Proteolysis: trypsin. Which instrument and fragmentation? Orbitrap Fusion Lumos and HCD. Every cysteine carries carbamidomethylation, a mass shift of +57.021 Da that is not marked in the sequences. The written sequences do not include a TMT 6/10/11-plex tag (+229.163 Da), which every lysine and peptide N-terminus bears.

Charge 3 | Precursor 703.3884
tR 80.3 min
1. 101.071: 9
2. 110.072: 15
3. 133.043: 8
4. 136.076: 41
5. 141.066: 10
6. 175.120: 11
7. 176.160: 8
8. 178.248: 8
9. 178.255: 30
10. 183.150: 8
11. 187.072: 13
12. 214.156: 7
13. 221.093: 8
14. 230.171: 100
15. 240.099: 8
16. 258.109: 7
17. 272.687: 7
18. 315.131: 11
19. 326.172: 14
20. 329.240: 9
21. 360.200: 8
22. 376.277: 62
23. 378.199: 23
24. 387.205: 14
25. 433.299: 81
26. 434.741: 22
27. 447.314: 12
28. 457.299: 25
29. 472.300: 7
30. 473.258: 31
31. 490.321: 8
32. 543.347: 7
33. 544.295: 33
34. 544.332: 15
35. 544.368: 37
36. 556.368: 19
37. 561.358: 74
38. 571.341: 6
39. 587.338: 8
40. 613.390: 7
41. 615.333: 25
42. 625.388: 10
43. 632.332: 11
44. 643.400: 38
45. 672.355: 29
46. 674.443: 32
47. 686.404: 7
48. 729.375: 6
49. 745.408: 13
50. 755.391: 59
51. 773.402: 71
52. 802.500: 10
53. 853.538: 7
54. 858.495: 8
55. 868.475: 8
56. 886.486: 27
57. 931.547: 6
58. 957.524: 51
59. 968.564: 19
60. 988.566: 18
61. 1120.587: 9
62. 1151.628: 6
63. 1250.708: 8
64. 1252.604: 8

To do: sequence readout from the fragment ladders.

Since the precursor at m/z 703.3884 has charge 3+, its neutral mass is 2107.143 Da.

The y ladder begins at 19.018 (water plus a proton) and is read from the C-terminus:
y1 376.277: +357.259 = K(+229.16)
y2 433.299: +57.022 = G
y3 561.358: +128.059 = Q
y4 674.443: +113.085 = L/I
y5 802.500: +128.057 = Q
y6 931.547: +129.047 = E
y7 988.566: +57.019 = G
y8 1151.628: +163.062 = Y
MH+ minus the last y ion: 956.52 = a gap, left open

b-ion ladder, read starting at the N-terminus, from a single proton (1.007):
b? 473.258: +472.251 = a mass that would fit D + Q, or E + N, or G + W, after taking off the terminal +229.16
b? 544.295: +71.037 = A
b? 615.333: +71.038 = A
b? 672.355: +57.022 = G
b? 773.402: +101.047 = T
b? 886.486: +113.084 = L/I
b? 957.524: +71.038 = A
b? 1120.587: +163.063 = Y

The steps fix [472.251]AAGTLAYGEQLQGK, where a mass stands for residues that they leave open. Read L as L or I.

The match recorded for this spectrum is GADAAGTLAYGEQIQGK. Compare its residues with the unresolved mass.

472.251 Da is (tmt)-GAD, whose residues add up to 472.248.
Whole peptide: calculated 2107.132 Da, measured 2107.143.

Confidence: high
Identified fragments: 376.277 (y_1) | 433.299 (y_2) | 561.358 (y_3) | 674.443 (y_4) | 802.500 (y_5) | 931.547 (y_6) | 988.566 (y_7) | 1151.628 (y_8) | 473.258 (b_3) | 544.295 (b_4) | 615.333 (b_5) | 672.355 (b_6) | 773.402 (b_7) | 886.486 (b_8) | 957.524 (b_9) | 1120.587 (b_10) | 543.347 (y_3-18) | 544.332 (y_3-17) | 755.391 (b_7-18) | 868.475 (b_8-18) | 587.338 (a_5) | 745.408 (a_7) | 858.495 (a_8) | 187.072 (int(AD)) | 221.093 (int(YG)) | 240.099 (int(EQ-18)) | 258.109 (int(EQ)) | 315.131 (int(GEQ)) | 101.071 (immonium Q) | 136.076 (immonium Y) | 230.171 (intact tag)